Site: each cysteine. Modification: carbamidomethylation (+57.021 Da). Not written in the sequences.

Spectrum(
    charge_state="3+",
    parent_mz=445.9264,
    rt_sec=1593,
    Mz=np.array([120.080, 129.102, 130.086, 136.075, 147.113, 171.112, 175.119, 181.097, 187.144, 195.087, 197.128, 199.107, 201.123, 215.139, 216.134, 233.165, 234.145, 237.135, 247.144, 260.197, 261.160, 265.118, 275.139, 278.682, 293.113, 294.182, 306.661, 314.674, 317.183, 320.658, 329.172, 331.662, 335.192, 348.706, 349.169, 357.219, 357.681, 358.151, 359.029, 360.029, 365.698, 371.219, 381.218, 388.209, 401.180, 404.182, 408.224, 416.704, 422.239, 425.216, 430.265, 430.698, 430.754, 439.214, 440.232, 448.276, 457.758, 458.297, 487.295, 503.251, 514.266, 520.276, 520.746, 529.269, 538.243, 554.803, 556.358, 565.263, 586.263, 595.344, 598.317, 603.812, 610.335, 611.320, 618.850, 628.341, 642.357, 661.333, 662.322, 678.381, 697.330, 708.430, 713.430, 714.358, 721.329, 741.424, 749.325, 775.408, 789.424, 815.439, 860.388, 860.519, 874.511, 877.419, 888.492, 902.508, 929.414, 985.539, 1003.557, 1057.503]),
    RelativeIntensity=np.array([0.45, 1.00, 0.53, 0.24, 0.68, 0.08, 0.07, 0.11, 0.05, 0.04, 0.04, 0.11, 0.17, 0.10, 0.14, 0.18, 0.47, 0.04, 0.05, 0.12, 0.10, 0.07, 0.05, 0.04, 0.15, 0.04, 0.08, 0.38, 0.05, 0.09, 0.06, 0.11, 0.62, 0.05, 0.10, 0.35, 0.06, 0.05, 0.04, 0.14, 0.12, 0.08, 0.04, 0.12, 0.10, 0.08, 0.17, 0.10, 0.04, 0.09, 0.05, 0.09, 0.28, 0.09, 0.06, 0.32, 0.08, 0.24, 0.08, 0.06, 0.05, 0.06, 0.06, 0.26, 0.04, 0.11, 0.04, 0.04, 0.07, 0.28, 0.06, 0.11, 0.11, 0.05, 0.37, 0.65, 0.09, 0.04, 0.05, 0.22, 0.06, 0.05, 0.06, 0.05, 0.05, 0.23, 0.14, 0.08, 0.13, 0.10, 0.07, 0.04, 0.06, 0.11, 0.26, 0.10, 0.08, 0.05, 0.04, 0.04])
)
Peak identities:
147.113,y1 +K
234.145,y2 +S
335.192,y3 +T
448.276,y4 +I
595.344,y5 +F
708.430,y6 +I
554.803,y9^2+ +RED
618.850,y10^2+ +K
628.341,b5
314.674,b5^2+
741.424,b6 +I
371.219,b6^2+
888.492,b7 +F
129.102,y1-H2O
130.086,y1-NH3
216.134,y2-H2O
317.183,y3-H2O
430.265,y4-H2O
610.335,b5-H2O
611.320,b5-NH3
713.430,a6
187.144,internal IT-CO
197.128,internal IT-H2O
215.139,internal IT
233.165,internal IF-CO
261.160,internal IF
401.180,internal RED
529.269,internal KRED
120.080,Imm-F
Likeliest peptide: VKREDIFITSK (0.50) or VKREDLFITSK (0.50)
Leucine and isoleucine cannot be told apart here.
Observed mass: 1334.757 Da

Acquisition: The digesting enzyme was trypsin. Measurements were performed with Orbitrap Fusion Lumos as the instrument.